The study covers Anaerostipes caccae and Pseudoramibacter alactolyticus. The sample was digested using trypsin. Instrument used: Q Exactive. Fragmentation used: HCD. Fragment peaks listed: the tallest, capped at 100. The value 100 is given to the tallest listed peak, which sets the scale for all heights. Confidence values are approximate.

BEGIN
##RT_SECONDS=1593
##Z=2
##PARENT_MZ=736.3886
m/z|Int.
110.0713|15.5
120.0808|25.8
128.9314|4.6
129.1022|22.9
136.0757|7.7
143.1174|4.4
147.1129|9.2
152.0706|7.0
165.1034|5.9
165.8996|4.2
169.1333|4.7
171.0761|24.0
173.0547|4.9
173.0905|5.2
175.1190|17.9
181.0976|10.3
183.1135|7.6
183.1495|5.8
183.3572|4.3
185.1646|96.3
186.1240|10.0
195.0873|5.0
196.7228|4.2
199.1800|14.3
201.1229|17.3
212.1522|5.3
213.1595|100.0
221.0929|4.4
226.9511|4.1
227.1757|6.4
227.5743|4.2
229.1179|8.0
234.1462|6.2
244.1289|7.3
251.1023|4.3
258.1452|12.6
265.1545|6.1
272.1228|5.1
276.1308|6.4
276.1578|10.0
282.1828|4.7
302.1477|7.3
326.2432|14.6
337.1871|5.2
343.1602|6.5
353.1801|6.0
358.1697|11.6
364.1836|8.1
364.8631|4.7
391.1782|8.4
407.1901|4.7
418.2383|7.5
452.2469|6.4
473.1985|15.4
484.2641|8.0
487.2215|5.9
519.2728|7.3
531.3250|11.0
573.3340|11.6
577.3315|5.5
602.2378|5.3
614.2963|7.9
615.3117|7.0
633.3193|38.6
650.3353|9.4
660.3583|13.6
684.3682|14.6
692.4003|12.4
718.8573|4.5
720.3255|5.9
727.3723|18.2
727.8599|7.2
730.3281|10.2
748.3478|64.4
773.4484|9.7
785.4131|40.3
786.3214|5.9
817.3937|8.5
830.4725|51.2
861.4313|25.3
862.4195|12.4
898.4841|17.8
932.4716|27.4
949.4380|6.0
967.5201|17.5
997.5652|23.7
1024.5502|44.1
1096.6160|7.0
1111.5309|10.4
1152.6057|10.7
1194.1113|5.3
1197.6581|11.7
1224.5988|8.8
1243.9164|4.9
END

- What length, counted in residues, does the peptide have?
  The peptide has 14 residues.

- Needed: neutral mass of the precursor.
  Using (m/z − 1.00728) × 2, the mass is 1470.763 Da.

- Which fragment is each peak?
  175.1190,y1 +R
418.2383,y4 +GVS
531.3250,y5 +L
660.3583,y6 +E
773.4484,y7 +I
830.4725,y8 +G
967.5201,y9 +H
484.2641,y9++
1024.5502,y10 +G
1152.6057,y11 +Q
650.3353,y12++ +F
173.0905,b2 +AT
1111.5309,b11
302.1477,b3-H2O
487.2215,b5-H2O
727.3723,prec-H2O++
727.8599,prec-NH3++
244.1289,internal GVS
110.0713,immonium H
120.0808,immonium F

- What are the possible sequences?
    ATFQGHGIELGVSR (0.99)

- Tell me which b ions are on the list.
  b2 and b11.

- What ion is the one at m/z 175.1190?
  At m/z 175.1190: y1, corresponding to the last residue (R), charge 1+.

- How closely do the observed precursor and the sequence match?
  Using the theoretical m/z of 736.3862, one obtains an error of +3.2 ppm.

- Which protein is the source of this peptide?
  V-type ATP synthase beta chain (atpB, E6MFQ1, Pseudoramibacter alactolyticus), residues 70 to 83.